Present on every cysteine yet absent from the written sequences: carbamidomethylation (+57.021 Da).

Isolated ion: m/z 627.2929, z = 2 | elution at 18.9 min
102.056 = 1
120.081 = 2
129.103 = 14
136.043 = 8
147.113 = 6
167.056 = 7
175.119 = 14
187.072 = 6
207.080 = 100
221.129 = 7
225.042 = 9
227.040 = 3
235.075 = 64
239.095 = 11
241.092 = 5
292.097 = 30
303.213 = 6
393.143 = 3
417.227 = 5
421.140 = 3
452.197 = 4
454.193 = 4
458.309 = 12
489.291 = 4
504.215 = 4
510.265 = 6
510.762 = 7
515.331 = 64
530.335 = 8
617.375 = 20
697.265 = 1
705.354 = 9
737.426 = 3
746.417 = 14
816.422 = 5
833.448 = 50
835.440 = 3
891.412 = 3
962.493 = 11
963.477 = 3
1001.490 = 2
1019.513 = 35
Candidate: M(diox)AGESESNLRK
Posterior probability: 0.85
Close rivals: another sequence or form (prob. 0.15)
Modifications: dioxidation on M1 | Chemical formula: C48H84N16O21S | Theoretical neutral mass: 1252.5718 Da | Error: -0.4 ppm | Matched intensity: 67% | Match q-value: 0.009 | Taxon: Leishmania mexicana | Observed mass: 1252.571 Da | Order taken from the database: M1-A2, S7-L9
Marked peaks:
102.056	Imm-E
129.103	y1-H2O
136.043	a1
147.113	y1
187.072	int(GE)
207.080	a2
235.075	b2
292.097	b3
303.213	y2
393.143	a4
417.227	y7(2+)
421.140	b4
510.265	y9(2+)
617.375	y5
746.417	y6
816.422	y7-NH3
833.448	y7
962.493	y8
1019.513	y9

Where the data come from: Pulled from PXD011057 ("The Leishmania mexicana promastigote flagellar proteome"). Organism: Leishmania mexicana MHOM/GT/2001/U1103. Protease for the digest: trypsin. Analysis was carried out on Q Exactive.